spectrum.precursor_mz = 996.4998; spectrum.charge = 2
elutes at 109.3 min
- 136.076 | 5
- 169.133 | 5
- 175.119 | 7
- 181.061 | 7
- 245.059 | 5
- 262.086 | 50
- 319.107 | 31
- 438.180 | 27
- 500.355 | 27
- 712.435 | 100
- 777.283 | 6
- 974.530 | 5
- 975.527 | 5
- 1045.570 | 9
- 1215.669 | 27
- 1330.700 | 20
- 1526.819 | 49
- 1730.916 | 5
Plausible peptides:
1. NM[+15.9949]GFPVDGLAFDPDLVIR, very high
Molecular formula: C90H138N22O27S
Monoisotopic mass: 1990.9822 Da
Matched intensity: 87%
Bonds covered: 10 of 17
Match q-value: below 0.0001
Protein match: Cytosolic purine 5'-nucleotidase (KK1_004024, A0A151SSF2)
Organism: Cajanus cajan
Precursor neutral mass: 1990.985 Da
Stretches of unproven order: N1-M2, P5-V6, G8-L9, F11-D12, P13-D14, L15-I17
Ion assignments:
- y(1), 175.119
- y(4), 500.355
- y(6), 712.435
- y(8), 974.530
- y(9), 1045.570
- y(11), 1215.669
- y(12), 1330.700
- y(14), 1526.819
- y(16), 1730.916
- b(2), 262.086
- b(3), 319.107
- b(2)-17, 245.059
- y(8) isotope, 975.527

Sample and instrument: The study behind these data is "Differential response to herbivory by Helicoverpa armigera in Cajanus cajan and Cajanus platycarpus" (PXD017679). Species: Cajanus cajan. Experimental condition: material: leaf. The sample was digested using trypsin. Instrument = Q Exactive HF.